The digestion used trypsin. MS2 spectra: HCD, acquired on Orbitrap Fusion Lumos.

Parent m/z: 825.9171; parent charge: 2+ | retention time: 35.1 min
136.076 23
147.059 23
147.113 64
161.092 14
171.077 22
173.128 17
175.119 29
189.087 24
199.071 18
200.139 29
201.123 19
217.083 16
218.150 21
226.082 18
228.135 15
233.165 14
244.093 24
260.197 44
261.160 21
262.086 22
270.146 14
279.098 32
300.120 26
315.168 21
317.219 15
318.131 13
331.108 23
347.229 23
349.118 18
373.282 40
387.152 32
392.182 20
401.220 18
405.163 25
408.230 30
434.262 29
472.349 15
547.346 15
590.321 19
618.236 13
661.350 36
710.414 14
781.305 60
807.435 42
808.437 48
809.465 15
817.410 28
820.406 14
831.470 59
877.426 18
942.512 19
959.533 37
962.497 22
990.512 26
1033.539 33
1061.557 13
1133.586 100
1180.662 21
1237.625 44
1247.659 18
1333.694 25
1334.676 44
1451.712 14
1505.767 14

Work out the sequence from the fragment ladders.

Since the precursor at m/z 825.9171 has charge 2+, its neutral mass is 1649.820 Da.

For the y series, read from the C-terminus and start from water plus a proton (19.018):
y1 147.113: +128.095 = K
y2 260.197: +113.084 = L/I
y3 373.282: +113.085 = L/I
y4 472.349: +99.067 = V
y ion 831.470: +359.121 = a gap that this step does not resolve
y ion 959.533: +128.063 = Q
y ion 1133.586: +174.053 = tentatively S + S
y ion 1333.694: +200.108 = a gap that may be L/I + S, or T + V (this step gives no order)
MH+ exceeds the last y ion by 317.13, corresponding to a gap that may be M + W (this step gives no order)

Start at 1.007 (a proton) and follow the b series from the N-terminus:
b2 189.087: +188.080 = a gap that may be G + M, or S + T (this step gives no order)
b3 318.131: +129.044 = E
b4 405.163: +87.032 = S

From b 405.163, y 1133.586 and the neutral mass: 113.09 = L/I

Reading, N- to C-terminus: {188.080}ESL{174.053}Q{359.121}VLLK (unresolved stretches are given as masses). L stands for leucine or isoleucine, which have the same mass.

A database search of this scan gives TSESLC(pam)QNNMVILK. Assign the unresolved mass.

- TS: calculated 188.080, observed 188.080
- C(pam): calculated 174.046, observed 174.053
- NNM: calculated 359.126, observed 359.121
Total: 1649.812 Da calculated, 1649.820 Da from the precursor.

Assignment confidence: 90%
Matched peaks: 147.113: y1, 260.197: y2, 373.282: y3, 472.349: y4, 831.470: y7, 959.533: y8, 1133.586: y9, 1333.694: y11, 189.087: b2, 318.131: b3, 405.163: b4, 942.512: y8-NH3, 171.077: b2-H2O, 300.120: b3-H2O, 387.152: b4-H2O, 161.092: a2, 817.410: p-NH3^2